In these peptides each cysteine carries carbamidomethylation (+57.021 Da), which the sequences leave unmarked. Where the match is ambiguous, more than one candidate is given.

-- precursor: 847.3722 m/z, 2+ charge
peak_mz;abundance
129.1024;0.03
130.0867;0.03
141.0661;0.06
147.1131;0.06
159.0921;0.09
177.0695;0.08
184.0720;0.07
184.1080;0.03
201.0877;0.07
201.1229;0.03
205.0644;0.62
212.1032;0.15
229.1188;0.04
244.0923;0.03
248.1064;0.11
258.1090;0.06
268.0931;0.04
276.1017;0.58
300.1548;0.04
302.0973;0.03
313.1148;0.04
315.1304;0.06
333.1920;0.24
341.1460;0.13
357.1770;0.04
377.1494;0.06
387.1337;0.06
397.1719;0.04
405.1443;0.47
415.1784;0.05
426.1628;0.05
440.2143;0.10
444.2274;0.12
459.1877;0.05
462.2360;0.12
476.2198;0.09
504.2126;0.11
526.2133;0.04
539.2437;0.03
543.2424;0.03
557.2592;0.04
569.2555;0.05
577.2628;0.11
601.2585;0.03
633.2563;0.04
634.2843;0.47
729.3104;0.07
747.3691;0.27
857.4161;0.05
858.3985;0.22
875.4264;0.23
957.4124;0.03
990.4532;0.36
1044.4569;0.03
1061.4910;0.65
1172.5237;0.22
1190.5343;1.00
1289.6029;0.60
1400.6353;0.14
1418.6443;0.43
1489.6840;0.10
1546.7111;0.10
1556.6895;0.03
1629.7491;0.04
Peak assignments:
ion	m/z
y_1	147.11
y_2	333.19
y_3	462.24
y_4	577.26
y_5	634.28
y_6	747.37
y_7	875.43
y_8	990.45
y_9	1061.49
y_10	1190.53
y_11	1289.60
y_12	1418.64
y_13	1489.68
y_14	1546.71
b_2	205.06
b_3	276.10
b_4	405.14
b_5	504.21
b_6	633.26
y_1-H2O	129.10
y_1-NH3	130.09
y_3-H2O	444.23
y_7-H2O	857.42
y_7-NH3	858.40
y_9-NH3	1044.46
y_10-H2O	1172.52
y_12-H2O	1400.64
b_2-CH4SO	141.07
b_3-CH4SO	212.10
b_4-CH4SO	341.15
b_4-H2O	387.13
b_5-CH4SO	440.21
b_6-CH4SO	569.26
a_2	177.07
a_3	248.11
a_4	377.15
a_5	476.22
internal AE	201.09
internal EV-CO	201.12
internal EV	229.12
internal DQ	244.09
internal GAE	258.11
internal AEV	300.15
internal GDE	302.10
internal ADQ	315.13
internal DQL	357.18
Imm-W	159.09
Plausible peptides:
- M(+15.99)GAEVEADQLGDEWK, probability 99%
Chemical formula: C71H108N18O28S | Theoretical neutral mass: 1692.7301 Da | Error: -0.2 ppm | Explained intensity: 92% | Bond coverage: 14 of 14 | Measured neutral mass: 1692.730 Da | Residues the ladder does not order: none

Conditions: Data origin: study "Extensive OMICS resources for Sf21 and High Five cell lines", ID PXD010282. The study's record names Spodoptera frugiperda and Trichoplusia ni. Sample details: strain: High Five; material: cells; extract: tryptic peptides, high pH reversed-phase prefractionated; method: MaxQuant Andromeda peak list, HCD FTMS. The digestion used trypsin. Processing: isotope clusters collapsed and converted to charge 1; other peaks left as measured.